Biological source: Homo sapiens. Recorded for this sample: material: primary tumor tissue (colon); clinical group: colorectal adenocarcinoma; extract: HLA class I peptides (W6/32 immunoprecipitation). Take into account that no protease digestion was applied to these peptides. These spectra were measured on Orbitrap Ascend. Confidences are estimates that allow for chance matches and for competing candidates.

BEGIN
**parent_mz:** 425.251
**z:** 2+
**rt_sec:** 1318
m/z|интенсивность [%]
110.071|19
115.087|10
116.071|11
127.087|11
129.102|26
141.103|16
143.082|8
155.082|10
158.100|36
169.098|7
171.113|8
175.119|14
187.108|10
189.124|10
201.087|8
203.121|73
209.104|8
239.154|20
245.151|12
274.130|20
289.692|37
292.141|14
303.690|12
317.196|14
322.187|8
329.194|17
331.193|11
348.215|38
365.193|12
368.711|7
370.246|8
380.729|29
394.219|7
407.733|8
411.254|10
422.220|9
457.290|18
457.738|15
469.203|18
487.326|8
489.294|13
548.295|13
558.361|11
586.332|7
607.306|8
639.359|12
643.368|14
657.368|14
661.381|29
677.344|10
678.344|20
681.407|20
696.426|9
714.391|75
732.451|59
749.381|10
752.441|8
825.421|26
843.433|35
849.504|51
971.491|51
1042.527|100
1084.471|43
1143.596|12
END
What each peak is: 189.124 = y2, 487.326 = y5, 558.361 = y6, 348.215 = y7^2, 155.082 = b2, 292.141 = b3, 548.295 = b6, 661.381 = b7, 331.193 = b7^2, 380.729 = b8^2, 171.113 = y2-H2O, 274.130 = b3-H2O, 643.368 = b7-H2O, 322.187 = b7-H2O^2, 127.087 = a2, 110.071 = immonium H
Proposed peptide: GPHAGKLVA
Estimated probability: 0.99
Mods: none
Formula: C38H64N12O10
Calculated mass: 848.4868 Da
Bond coverage: 6 of 8
Order taken from the database: G1-P2, G5-K6